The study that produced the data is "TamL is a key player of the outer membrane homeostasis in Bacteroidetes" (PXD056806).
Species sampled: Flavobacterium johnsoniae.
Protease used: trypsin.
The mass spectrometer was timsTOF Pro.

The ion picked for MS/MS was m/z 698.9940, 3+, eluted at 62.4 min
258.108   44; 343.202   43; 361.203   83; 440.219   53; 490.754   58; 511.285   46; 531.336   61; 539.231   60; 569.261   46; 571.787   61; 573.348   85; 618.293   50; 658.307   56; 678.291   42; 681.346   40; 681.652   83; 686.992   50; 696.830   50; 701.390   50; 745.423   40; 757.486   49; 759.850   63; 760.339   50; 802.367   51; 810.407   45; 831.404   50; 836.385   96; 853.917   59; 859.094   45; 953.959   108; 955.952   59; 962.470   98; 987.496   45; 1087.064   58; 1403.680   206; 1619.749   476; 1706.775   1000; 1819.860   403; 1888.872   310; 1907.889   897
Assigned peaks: 573.348 = y4 | 571.787 = y9²⁺ | 1403.680 = y11 +FN | 759.850 = y12²⁺ +D | 1619.749 = y13 +T | 1706.775 = y14 +S | 1819.860 = y15 +I | 953.959 = y16²⁺ +S | 962.470 = y8-NH3 | 1888.872 = y16-H2O | 258.108 = b3-H2O
Proposed sequence: STSISTDFNYGFSDERLR (high)
Mods: none
Precursor mass error: -2.5 ppm
Matched intensity: 54%
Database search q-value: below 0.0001
Protein: CarboxypepD_reg-like domain-containing protein (SAMN05444388_103111, A0A1M5KKC6)
Protein's organism: Flavobacterium johnsoniae
Stretches of unproven order: S1-T2, F8-N9, Y10-D14, E15-R18